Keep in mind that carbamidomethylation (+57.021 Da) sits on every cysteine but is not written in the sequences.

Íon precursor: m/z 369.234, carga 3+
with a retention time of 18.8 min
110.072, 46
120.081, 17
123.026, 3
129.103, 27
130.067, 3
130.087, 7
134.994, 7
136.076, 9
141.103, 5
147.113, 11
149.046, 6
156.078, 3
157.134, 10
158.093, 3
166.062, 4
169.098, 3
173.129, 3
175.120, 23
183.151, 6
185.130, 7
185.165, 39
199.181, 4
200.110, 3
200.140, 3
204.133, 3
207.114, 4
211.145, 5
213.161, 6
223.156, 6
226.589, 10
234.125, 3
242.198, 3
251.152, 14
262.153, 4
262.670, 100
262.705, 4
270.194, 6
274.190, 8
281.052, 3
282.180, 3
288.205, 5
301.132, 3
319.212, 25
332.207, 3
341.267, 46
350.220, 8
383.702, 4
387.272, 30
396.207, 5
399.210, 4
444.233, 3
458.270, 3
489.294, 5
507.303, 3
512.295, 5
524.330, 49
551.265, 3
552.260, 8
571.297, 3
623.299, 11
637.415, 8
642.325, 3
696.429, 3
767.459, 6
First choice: KPLALALHSR (90%)
PTMs: none
Formula: C50H88N16O12
Residues the ladder does not order: P2-L3, L5-A6
What each peak is:
| m/z | ion |
|---|---|
| 110.072 | H immonium |
| 175.120 | y1 |
| 767.459 | y7 |
| 512.295 | y4 |
| 489.294 | y9 2+ |
| 262.153 | y2 |
| 399.210 | y3 |
| 158.093 | y1-NH3 |
| 696.429 | y6 |
| 200.110 | y3 2+ |

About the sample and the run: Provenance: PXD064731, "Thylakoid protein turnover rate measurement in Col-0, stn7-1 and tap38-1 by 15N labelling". Sample organism: Arabidopsis thaliana. Proteolysis was carried out with trypsin. Run on Orbitrap Exploris 240, fragmented with HCD.